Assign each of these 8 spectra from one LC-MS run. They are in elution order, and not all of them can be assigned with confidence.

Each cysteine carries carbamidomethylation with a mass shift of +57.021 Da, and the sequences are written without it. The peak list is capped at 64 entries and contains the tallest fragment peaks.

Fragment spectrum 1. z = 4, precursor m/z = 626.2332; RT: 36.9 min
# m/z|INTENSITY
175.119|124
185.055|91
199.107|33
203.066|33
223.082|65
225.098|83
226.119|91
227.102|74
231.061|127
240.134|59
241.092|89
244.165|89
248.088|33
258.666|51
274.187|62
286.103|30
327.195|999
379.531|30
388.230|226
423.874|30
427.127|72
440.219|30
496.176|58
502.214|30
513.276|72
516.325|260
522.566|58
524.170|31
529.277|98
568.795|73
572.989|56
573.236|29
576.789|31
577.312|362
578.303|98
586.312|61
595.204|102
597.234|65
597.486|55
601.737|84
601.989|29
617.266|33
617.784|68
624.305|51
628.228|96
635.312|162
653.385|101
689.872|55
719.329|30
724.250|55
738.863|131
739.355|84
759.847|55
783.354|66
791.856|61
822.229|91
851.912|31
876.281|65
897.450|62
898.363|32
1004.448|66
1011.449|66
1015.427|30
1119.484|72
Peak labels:
175.12  y1
274.19  y2
388.23  y3
516.33  y4
258.67  y4 2+
653.39  y5
327.20  y5 2+
897.45  y7
513.28  y8 2+
635.31  y10 2+
423.87  y10 3+
231.06  b2
822.23  b7
568.80  y9-H2O 2+
791.86  y13-H3PO4 2+
524.17  b5-H3PO4
595.20  b6-H3PO4
724.25  b7-H3PO4
876.28  b15-H3PO4 2+
203.07  a2
601.74  prec-H3PO4 4+
225.10  int. SH
502.21  int. EDEK
601.99  prec-H3PO4 4+ isotope
Interpretation: DDSHS(ph)AEDS(ph)EDEKEDHKNVR
ID confidence: 60%
Alternative assignments: DDS(ph)HSAEDS(ph)EDEKEDHKNVR [40%]

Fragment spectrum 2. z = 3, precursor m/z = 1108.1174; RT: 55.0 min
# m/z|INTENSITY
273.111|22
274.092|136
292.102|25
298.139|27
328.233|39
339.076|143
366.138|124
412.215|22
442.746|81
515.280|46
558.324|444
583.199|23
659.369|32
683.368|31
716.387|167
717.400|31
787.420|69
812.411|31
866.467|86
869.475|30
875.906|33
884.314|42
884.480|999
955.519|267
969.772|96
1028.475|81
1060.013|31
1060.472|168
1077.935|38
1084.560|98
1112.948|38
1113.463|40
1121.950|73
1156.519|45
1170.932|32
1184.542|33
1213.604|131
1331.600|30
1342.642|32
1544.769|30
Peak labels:
558.32  y5
659.37  y6
716.39  y7
787.42  y8
884.48  y9
442.75  y9 2+
955.52  y10
1084.56  y11
1213.60  y12
1342.64  y13
328.23  b3
683.37  b6
812.41  b7
1028.48  b9
1331.60  b12
866.47  y9-H2O
1184.54  b11-H2O
1170.93  b21-H3PO4 2+
298.14  int. EAP
412.22  int. PSQV
Interpretation: AKKPEEESESSEEGS(ph)ES(ph)EEEAPAGTPSQVK
ID confidence: 30%
Alternative assignments: AKKPEEESESS(ph)EEGS(ph)ESEEEAPAGTPSQVK [15%]; AKKPEEESES(ph)SEEGS(ph)ESEEEAPAGTPSQVK [10%]; AKKPEEESESS(ph)EEGSES(ph)EEEAPAGTPSQVK [10%]; something unlisted [35%]

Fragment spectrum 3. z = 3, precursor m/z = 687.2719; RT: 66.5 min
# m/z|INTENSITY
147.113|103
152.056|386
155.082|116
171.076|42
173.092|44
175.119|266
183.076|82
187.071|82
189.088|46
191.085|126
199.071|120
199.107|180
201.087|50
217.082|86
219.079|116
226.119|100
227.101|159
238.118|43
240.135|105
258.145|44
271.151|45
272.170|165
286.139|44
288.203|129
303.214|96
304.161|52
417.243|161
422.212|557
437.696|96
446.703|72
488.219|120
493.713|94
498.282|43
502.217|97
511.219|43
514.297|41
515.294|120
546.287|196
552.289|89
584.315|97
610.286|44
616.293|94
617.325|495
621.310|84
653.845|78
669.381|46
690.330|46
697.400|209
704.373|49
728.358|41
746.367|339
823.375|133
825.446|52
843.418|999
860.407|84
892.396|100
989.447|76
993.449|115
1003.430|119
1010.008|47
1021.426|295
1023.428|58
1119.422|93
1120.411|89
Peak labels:
175.12  y1
304.16  y2
417.24  y3
546.29  y4
617.33  y5
746.37  y6
843.42  y7
422.21  y7 2+
271.15  b3
552.29  b6
728.36  y6-H2O
621.31  b7-H3PO4
823.38  b9-H3PO4
155.08  int. GP
173.09  int. EA-CO
183.08  int. EA-H2O
199.11  int. EP-CO
201.09  int. EA
227.10  int. EP
Interpretation: GRGPPSS(ph)SDS(ph)EPEAELER
ID confidence: 50%
Alternative assignments: GRGPPSSS(ph)DS(ph)EPEAELER [35%]; GRGPPSS(ph)S(ph)DSEPEAELER [10%]

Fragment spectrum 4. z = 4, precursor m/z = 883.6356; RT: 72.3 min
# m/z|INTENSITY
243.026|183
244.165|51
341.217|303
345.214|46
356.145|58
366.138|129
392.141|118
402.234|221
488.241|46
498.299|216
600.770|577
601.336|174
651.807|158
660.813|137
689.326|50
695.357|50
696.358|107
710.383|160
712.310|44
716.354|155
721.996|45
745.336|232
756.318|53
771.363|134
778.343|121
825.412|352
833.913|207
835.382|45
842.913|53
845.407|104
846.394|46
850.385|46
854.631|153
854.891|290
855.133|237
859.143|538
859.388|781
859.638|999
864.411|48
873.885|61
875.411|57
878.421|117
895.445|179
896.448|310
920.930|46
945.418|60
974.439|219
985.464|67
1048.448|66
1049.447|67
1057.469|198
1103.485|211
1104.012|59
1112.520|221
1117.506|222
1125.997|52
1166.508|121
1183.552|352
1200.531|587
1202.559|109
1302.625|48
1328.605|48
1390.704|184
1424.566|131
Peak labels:
345.21  y3
402.23  y4
601.34  y6
716.35  y7
845.41  y8
974.44  y9
1103.49  y10
1200.53  y11
600.77  y11 2+
1328.61  y13
498.30  b4
710.38  b6
825.41  b7
896.45  b8
1112.52  b10
1183.55  b11
660.81  b12 2+
689.33  b13 2+
1166.51  b22 2+
756.32  y15-NH3 2+
1057.47  y21-H3PO4 2+
1126.00  y22-H3PO4 2+
878.42  b8-H2O
1302.63  b12-H2O
651.81  b12-H2O 2+
1117.51  b22-H3PO4 2+
859.14  prec-H3PO4 4+
356.15  int. PEE
859.39  prec-H3PO4 4+ isotope
859.64  prec-H3PO4 4+ 2nd isotope
Interpretation: LLRDPDDASEAHGSSS(ph)REEAGAPEEEDAQGPTK
ID confidence: 40%
Alternative assignments: LLRDPDDASEAHGSS(ph)SREEAGAPEEEDAQGPTK [30%]; LLRDPDDASEAHGS(ph)SSREEAGAPEEEDAQGPTK [25%]

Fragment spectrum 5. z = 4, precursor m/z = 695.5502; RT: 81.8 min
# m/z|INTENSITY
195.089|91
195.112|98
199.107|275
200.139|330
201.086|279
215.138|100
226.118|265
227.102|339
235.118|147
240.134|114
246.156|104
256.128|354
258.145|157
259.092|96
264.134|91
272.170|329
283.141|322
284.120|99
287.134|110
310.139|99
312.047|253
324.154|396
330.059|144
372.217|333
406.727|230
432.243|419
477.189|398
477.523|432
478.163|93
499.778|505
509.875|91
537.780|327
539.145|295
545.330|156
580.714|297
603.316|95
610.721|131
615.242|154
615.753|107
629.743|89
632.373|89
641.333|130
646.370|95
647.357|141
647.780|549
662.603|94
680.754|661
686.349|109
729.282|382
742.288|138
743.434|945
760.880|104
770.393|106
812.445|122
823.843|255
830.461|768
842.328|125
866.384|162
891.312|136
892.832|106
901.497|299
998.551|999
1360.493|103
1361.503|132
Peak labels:
432.24  y4
545.33  y5
646.37  y6
743.43  y7
372.22  y7 2+
830.46  y8
901.50  y9
998.55  y10
499.78  y10 2+
201.09  b2
610.72  b11 2+
891.31  b16 2+
812.45  y8-H2O
406.73  y8-H2O 2+
1360.49  b13-H3PO4
680.75  b13-H3PO4 2+
729.28  b14-H3PO4 2+
842.33  b16-H3PO4 2+
195.11  int. PP
199.11  int. PT
215.14  int. TI
227.10  int. EP
235.12  int. PH
256.13  int. PAS
324.15  int. PPE
1361.50  b13-H3PO4 isotope
Interpretation: AEPHSEDDSHDAS(ph)PPEPASPTIGLDK
ID confidence: 75%
Alternative assignments: AEPHS(ph)EDDSHDASPPEPASPTIGLDK [10%]; something unlisted [15%]
Species: Macaca mulatta

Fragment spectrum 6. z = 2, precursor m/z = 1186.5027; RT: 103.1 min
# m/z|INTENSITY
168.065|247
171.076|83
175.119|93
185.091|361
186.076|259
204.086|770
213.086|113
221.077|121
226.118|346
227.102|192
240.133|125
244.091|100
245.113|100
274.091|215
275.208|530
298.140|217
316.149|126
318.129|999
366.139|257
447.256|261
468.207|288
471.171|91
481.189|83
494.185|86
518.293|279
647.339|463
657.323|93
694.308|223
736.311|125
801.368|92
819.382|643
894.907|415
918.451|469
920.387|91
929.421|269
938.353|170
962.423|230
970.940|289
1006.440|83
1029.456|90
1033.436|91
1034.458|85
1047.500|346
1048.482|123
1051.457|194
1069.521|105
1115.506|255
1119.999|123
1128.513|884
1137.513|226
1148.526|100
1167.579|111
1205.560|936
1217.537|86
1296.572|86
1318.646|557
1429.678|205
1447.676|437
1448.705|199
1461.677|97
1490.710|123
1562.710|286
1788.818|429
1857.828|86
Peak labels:
275.21  y2
447.26  y4
518.29  y5
647.34  y6
819.38  y8
918.45  y9
1047.50  y10
1148.53  y11
1205.56  y12
1318.65  y13
1447.68  y14
1562.71  y15
1788.82  y17
894.91  y17 2+
316.15  b3
801.37  y8-H2O
1429.68  y14-H2O
1857.83  y18-H3PO4
929.42  y18-H3PO4 2+
1120.00  y21-H2O 2+
298.14  b3-H2O
1137.51  prec-H3PO4 2+
227.10  int. PE
244.09  int. AGD
471.17  int. PEDE
Interpretation: DSLTS(ph)PEDELGTEVGDEAGDKK
ID confidence: 98%
PTMs: phosphorylation on S5; Molecular formula: C93H151N24O46P; Monoisotopic mass: 2370.9952 Da; Backbone bonds with an ion: 14 of 21; Species: Macaca mulatta

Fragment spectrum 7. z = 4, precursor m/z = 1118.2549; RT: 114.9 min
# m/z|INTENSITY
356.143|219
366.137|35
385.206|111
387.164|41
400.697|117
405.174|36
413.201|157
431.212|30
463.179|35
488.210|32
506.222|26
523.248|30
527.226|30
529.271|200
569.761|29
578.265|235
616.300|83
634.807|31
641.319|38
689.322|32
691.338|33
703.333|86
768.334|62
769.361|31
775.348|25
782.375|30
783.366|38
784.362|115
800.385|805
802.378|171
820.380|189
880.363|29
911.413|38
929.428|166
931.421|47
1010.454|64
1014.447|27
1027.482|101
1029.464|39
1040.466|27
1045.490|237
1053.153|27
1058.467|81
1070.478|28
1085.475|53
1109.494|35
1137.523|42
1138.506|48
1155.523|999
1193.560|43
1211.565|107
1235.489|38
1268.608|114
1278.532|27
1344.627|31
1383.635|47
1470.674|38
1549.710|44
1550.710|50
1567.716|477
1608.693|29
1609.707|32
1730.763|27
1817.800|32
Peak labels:
529.27  y4
616.30  y5
703.33  y6
800.39  y7
400.70  y7 2+
929.43  y8
1058.47  y9
1155.52  y10
578.27  y10 2+
1268.61  y11
634.81  y11 2+
1383.64  y12
1470.67  y13
1567.72  y14
784.36  y14 2+
1817.80  y16
405.17  b3
506.22  b4
691.34  b6
820.38  b7
1045.49  b9
523.25  b9 2+
782.38  y7-H2O
783.37  y7-NH3
911.41  y8-H2O
1040.47  y9-H2O
1138.51  y10-NH3
1549.71  y14-H2O
387.16  b3-H2O
488.21  b4-H2O
1027.48  b9-H2O
1211.57  b11-H3PO4
356.14  int. PEE
413.20  int. PSDL
463.18  int. YPSD
1550.71  y14-H2O isotope
Interpretation: EFQTGKEPQPS(ph)PPAQETGYSTLAQSYPSDLPEEPSSPQER
ID confidence: 70%
Alternative assignments: EFQTGKEPQPSPPAQETGYS(ph)TLAQSYPSDLPEEPSSPQER [10%]; something unlisted [20%]

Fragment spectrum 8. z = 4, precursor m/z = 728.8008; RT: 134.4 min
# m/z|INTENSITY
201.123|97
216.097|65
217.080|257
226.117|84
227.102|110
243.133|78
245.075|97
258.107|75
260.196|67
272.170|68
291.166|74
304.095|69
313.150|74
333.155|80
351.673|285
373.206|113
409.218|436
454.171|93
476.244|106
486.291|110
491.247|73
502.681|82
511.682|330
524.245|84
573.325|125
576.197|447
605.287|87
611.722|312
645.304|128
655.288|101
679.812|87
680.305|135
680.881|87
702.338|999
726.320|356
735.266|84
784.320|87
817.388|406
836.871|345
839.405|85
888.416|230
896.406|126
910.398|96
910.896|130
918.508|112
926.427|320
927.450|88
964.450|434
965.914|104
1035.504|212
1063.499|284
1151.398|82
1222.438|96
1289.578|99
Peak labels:
409.22  y3
524.25  y4
655.29  y5
726.32  y6
839.41  y7
926.43  y8
1063.50  y9
1289.58  y11
645.30  y11 2+
217.08  b2
679.81  y12-H3PO4 2+
784.32  y13-H2O 2+
836.87  y15-H3PO4 2+
910.40  y16-H3PO4 2+
735.27  b7-H2O
333.16  int. FGQ
910.90  y16-H3PO4 2+ isotope
Interpretation: SEQSSM(ox)SIEFGQES(ph)PEHSLAMDFSR
ID confidence: 98%
PTMs: oxidation on M6 and phosphorylation on S14; Molecular formula: C117H179N32O49PS2; Monoisotopic mass: 2911.1678 Da; Backbone bonds with an ion: 9 of 24

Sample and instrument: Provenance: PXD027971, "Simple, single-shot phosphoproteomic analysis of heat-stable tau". Organisms in this study: Macaca mulatta and Rattus norvegicus. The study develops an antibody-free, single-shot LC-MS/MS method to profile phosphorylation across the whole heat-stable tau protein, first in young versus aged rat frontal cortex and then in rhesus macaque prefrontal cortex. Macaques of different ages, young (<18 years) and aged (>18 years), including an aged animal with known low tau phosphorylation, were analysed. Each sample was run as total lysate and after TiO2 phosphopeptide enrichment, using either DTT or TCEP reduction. Experimental condition: material: dorsolateral prefrontal cortex; time: 19.5 years of age; age group: aged, low tau phosphorylation; extract: heat-stable fraction, TiO2 phosphopeptide enrichment. Proteins were digested with trypsin. Instrument | Q Exactive.